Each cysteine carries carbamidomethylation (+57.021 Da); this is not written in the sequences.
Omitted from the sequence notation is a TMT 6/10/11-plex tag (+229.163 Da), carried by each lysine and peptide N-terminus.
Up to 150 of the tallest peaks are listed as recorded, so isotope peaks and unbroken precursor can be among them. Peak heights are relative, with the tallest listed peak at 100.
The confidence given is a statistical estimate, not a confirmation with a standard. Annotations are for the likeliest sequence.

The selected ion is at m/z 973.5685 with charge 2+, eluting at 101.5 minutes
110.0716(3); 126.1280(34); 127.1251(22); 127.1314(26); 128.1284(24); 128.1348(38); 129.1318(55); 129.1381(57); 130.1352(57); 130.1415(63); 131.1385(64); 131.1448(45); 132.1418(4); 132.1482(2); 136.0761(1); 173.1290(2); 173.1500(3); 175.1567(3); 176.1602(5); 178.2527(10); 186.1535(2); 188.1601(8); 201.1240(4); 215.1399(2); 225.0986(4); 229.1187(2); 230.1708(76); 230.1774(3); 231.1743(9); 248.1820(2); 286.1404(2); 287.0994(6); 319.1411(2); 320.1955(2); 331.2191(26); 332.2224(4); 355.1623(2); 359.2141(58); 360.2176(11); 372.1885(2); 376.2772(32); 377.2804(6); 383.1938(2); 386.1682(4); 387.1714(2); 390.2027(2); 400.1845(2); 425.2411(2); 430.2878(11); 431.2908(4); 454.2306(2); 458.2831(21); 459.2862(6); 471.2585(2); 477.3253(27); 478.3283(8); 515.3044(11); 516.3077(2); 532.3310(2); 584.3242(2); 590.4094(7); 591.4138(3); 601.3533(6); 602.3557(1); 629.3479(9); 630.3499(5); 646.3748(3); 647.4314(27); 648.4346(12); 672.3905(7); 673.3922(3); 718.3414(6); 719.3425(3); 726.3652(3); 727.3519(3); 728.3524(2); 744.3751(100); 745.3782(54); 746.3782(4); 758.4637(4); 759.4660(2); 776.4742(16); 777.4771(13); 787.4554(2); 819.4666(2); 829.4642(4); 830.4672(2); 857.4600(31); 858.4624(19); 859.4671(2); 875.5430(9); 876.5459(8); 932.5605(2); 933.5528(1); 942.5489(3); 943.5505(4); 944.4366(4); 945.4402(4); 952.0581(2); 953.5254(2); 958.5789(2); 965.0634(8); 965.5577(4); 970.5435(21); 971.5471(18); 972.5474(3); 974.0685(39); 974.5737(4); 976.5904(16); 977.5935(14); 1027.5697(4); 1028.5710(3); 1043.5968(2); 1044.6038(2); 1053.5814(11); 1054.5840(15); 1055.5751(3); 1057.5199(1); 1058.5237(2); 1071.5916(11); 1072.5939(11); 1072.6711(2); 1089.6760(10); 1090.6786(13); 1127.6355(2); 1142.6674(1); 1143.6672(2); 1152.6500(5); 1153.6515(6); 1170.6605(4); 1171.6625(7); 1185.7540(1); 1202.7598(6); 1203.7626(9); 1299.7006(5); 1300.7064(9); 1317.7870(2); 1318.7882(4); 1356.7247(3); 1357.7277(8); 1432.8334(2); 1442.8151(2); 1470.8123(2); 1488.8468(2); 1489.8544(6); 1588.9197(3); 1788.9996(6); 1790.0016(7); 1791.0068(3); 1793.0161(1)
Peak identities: 126.13 = reporter ion, 127.13 = reporter ion, 127.13 = reporter ion, 128.13 = reporter ion, 128.13 = reporter ion, 129.13 = reporter ion, 129.14 = reporter ion, 130.14 = reporter ion, 130.14 = reporter ion, 131.14 = reporter ion, 131.14 = reporter ion, 132.14 = reporter ion isotope, 132.15 = reporter ion isotope, 173.13 = int TV-CO, 201.12 = int TV, 215.14 = int LT, 229.12 = int DI, 230.17 = tag ion, 231.17 = tag ion isotope, 286.14 = int VEG, 287.10 = int GND, 331.22 = a1, 332.22 = a1 isotope, 359.21 = b1, 360.22 = b1 isotope, 376.28 = y1, 377.28 = y1 isotope, 386.17 = int VGND, 387.17 = int VGND isotope, 400.18 = int GNDI, 430.29 = a2, 431.29 = a2 isotope, 458.28 = b2, 459.29 = b2 isotope, 477.33 = y2, 478.33 = y2 isotope, 515.30 = b3, 516.31 = b3 isotope, 590.41 = y3, 591.41 = y3 isotope, 601.35 = a4, 602.36 = a4 isotope, 629.35 = b4, 630.35 = b4 isotope, 647.43 = y4, 648.43 = y4 isotope, 726.37 = b5-H2O, 727.35 = b5-NH3, 728.35 = b5-NH3 isotope, 744.38 = b5, 745.38 = b5 isotope, 746.38 = b5 2nd isotope, 758.46 = y5-H2O, 759.47 = y5-H2O isotope, 776.47 = y5, 777.48 = y5 isotope, 829.46 = a6, 830.47 = a6 isotope, 857.46 = b6, 858.46 = b6 isotope, 859.47 = b6 2nd isotope, 875.54 = y6, 876.55 = y6 isotope, 942.55 = a7, 943.55 = a7 isotope, 953.53 = b7-NH3, 958.58 = y7-H2O, 965.06 = parent-NH3^2+, 965.56 = parent-NH3^2+ isotope, 970.54 = b7, 971.55 = b7 isotope, 972.55 = b7 2nd isotope, 976.59 = y7, 977.59 = y7 isotope, 1043.60 = a8, 1044.60 = a8 isotope, 1053.58 = b8-H2O, 1054.58 = b8-H2O isotope, 1071.59 = b8, 1072.59 = b8 isotope, 1089.68 = y8, 1142.67 = a9, 1143.67 = a9 isotope, 1152.65 = b9-H2O, 1153.65 = b9-H2O isotope, 1170.66 = b9, 1202.76 = y9, 1299.70 = b10, 1317.79 = y10, 1356.72 = b11, 1488.85 = y12
Candidate peptides:
  EVGNDILTVEGLTK 99%
Modified residues: only the fixed ones
Formula: C80[13C]8H150N18[15N]2O28
Precursor mass error: +4.5 ppm
Explained intensity: 85%
Backbone bonds with an ion: 13 of 13
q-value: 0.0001
Protein: ABC transporter related (Dhaf_1560, B8FP85)
Protein's organism: Desulfitobacterium hafniense
Order not fixed by the main ion series: none

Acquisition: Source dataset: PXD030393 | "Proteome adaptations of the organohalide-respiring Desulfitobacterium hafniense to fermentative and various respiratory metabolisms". Organism(s): Desulfitobacterium hafniense DCB-2. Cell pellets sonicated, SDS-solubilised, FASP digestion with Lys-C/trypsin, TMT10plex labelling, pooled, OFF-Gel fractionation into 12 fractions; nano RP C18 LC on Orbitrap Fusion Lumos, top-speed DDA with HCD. Sample conditions: strain: DCB-2; material: cells; extract: OFF-Gel peptide fraction; fraction: 01. The digestion used trypsin. Which instrument and fragmentation? Orbitrap Fusion Lumos and HCD.